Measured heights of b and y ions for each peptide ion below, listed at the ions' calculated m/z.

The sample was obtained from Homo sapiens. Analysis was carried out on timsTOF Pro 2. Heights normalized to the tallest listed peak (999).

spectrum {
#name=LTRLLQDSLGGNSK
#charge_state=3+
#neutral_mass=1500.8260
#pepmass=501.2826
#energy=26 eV
Peak m/z|relative abundance|annotation
215.1390|58|b2
420.7505|461|b7^2
462.2307|698|y5
484.3242|474|b4
575.3148|435|y6
597.4083|455|b5
644.3544|999|y12^2
662.3468|519|y7
694.8782|378|y13^2
725.4669|391|b6
840.4938|263|b7
927.5258|429|b8
}

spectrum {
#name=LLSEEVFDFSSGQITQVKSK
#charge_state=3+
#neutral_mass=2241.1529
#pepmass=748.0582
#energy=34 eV
Peak m/z|relative abundance|annotation
362.2398|999|y3
443.2500|312|b4
461.3082|170|y4
581.8250|442|y11^2
655.3591|557|y12^2
671.3610|197|b6
690.4145|284|y6
712.8726|438|y13^2
786.4069|419|y14^2
803.4985|336|y7
835.9410|355|y15^2
900.4623|588|y16^2
931.5571|91|y8
933.4564|241|b8
988.5786|253|y9
1008.4996|636|y18^2
1065.0416|324|y19^2
1162.6426|348|y11
1309.7111|213|y12
1424.7380|229|y13
1571.8064|39|y14
}

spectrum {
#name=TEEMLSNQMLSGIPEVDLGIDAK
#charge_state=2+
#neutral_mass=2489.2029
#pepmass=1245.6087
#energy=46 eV
Peak m/z|relative abundance|annotation
333.1768|557|y3
503.2824|410|y5
616.3665|393|y6
691.2967|999|b6
1056.5571|483|y10
1177.5228|74|b10
1226.6627|369|y12
1264.5548|500|b11
1313.6947|262|y13
1434.6603|369|b13
}

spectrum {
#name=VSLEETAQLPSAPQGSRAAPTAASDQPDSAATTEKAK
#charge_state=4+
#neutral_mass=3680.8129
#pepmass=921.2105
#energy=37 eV
Peak m/z|relative abundance|annotation
429.2344|760|b4
475.2875|292|y4
558.2770|327|b5
623.8173|999|y12^2
659.3246|760|b6
730.3618|822|b7
858.4203|875|b8
894.9341|955|y18^2
911.9683|548|b18^2
971.5044|628|b9
1118.5688|469|y11
}

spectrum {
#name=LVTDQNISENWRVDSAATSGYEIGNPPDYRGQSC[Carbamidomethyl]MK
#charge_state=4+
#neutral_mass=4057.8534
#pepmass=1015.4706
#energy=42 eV
Peak m/z|relative abundance|annotation
278.1533|928|y2
557.2930|601|b5
671.3359|557|b6
728.8626|734|b12^2
784.4199|699|b7
876.3956|999|y15^2
914.9448|654|b16^2
1000.4946|813|b9
1073.0140|769|b20^2
1151.5150|725|y21^2
1195.0310|521|y22^2
1252.5444|973|y23^2
1338.5929|645|y11
}

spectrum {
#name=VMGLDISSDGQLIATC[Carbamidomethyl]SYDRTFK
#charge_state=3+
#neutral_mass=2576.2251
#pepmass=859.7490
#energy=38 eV
Peak m/z|relative abundance|annotation
288.1376|557|b3
401.2217|425|b4
458.7298|408|y7^2
516.2487|463|b5
589.2690|557|y9^2
629.3327|408|b6
681.3295|480|y11^2
716.3647|234|b7
801.9009|485|y13^2
803.3968|136|b8
829.4203|387|y6
830.4116|378|y14^2
887.9250|378|y15^2
916.4523|289|y7
931.4411|434|y16^2
974.9571|999|y17^2
975.4452|650|b10
1031.4991|459|y18^2
1076.4829|247|y8
1089.0126|680|y19^2
1092.0090|98|b20^2
1103.5038|310|b11
1145.5547|634|y20^2
1174.0653|859|y21^2
1177.5306|293|y9
1216.0670|247|b22^2
1239.5856|357|y22^2
1248.5677|94|y10
1474.7358|323|y12
1501.7567|221|b15
}